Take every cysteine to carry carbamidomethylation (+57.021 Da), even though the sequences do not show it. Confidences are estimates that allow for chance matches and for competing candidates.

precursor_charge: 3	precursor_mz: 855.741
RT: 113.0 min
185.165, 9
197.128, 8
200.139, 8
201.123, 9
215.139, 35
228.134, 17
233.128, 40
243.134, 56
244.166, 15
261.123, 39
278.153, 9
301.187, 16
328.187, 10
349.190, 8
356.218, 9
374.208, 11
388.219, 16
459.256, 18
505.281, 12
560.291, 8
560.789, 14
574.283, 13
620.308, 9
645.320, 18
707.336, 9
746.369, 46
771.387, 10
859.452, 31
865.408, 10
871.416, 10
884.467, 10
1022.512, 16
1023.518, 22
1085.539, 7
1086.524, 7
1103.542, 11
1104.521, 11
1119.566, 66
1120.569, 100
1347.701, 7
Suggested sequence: LVDVTQDLVVVEDDCGTSN(+0.98)GVAMK
Confidence: probable
Modified residues: deamidation on N19; Molecular formula: C106H177N27O42S2; Theoretical neutral mass: 2564.1986 Da; Intensity explained: 17%; Bonds covered: 9 of 23; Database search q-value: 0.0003; Source protein: DNA-directed RNA polymerase subunit beta' (rpoC, Q1LI21); Location: 806-829; Order not fixed by the main ion series: L1-D3, V4-D7, V9-C15, G16-T17, G20-V21, M23-K24
Explained peaks:
185.165,a(2)
261.123,y(2)-NH3
278.153,y(2)
328.187,b(3)
349.190,y(3)
505.281,y(5)
620.308,y(6)
707.336,y(7)
771.387,b(7)
865.408,y(9)
884.467,b(8)

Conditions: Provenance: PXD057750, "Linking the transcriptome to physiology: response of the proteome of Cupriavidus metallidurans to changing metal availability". Sample from Cupriavidus metallidurans CH34. Sample details: medium: Tris-buffered mineral salt medium with sodium gluconate. The proteins were cleaved with trypsin. Acquisition: HCD on Orbitrap Exploris 480.